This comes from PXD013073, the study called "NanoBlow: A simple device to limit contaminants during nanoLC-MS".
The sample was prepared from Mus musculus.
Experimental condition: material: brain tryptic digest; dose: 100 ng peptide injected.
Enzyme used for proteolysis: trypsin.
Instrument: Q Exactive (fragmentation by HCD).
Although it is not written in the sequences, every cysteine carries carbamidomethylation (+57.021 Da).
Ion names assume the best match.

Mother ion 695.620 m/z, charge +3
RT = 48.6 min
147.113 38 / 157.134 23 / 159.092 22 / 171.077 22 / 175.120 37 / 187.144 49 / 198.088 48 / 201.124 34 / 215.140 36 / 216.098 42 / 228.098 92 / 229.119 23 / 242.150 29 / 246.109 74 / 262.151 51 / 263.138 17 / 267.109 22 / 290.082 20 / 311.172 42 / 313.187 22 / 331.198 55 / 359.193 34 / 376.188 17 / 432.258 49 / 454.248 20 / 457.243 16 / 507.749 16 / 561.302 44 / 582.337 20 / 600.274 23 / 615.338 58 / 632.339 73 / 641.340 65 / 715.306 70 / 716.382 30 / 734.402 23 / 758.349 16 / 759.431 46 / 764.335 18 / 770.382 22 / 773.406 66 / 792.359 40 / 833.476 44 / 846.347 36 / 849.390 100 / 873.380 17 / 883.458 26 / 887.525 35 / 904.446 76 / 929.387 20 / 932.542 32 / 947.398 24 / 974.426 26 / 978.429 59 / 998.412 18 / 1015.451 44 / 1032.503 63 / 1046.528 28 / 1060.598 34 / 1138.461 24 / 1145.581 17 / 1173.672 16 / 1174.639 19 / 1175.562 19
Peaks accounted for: 175.120 = y1 +R | 262.151 = y2 +S | 432.258 = y4 +AV | 561.302 = y5 +E | 632.339 = y6 +A | 849.390 = y8 +GC | 978.429 = y9 +E | 1138.461 = y10 +C | 267.109 = b2 +HE | 600.274 = b5 +FSV | 715.306 = b6 +D | 846.347 = b7 +M | 947.398 = b8 +T | 929.387 = b8-H2O
Sequences that fit:
  HEFSVDMTCEGCAEAVSR [99%]
Chemical formula: C83H129N25O32S3 | Calculated mass: 2083.8398 Da | Share of listed intensity explained: 27% | Source protein: Copper transport protein ATOX1 (Atox1, O08997) | Precursor neutral mass: 2083.838 Da | Order taken from the database: H1-E2, F3-V5, G11-C12, A15-V16
Probably mixed in: SSAIQMGTPELEK/2 at m/z 695.85, with 147.113 = y1 | 246.109 = b3 | 359.193 = b4 | 615.338 = y5 | 716.382 = y6 | 773.406 = y7 | 904.446 = y8 | 1032.503 = y9